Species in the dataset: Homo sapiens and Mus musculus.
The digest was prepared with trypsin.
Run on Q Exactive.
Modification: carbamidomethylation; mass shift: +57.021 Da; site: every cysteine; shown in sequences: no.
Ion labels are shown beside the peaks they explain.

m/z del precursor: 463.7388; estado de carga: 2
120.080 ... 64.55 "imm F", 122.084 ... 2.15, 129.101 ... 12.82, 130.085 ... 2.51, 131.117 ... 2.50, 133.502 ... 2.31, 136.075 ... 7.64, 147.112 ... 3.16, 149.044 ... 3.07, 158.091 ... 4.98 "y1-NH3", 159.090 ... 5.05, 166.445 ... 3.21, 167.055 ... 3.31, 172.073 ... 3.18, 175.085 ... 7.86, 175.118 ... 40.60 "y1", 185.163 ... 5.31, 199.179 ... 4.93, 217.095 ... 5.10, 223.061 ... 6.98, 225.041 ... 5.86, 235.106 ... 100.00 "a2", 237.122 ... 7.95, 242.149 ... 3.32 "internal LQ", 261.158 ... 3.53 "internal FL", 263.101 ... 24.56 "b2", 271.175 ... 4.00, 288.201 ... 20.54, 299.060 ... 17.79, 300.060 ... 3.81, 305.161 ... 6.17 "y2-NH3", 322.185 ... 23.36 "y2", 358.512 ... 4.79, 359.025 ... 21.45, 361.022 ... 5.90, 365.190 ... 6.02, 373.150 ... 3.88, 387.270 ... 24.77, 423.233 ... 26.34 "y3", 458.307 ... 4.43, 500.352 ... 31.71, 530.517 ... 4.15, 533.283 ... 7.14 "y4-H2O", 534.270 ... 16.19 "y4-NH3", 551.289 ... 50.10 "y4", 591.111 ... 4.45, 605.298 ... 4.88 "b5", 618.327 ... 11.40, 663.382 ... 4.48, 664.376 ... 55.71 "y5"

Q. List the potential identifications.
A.
* DFLQTFR: 99%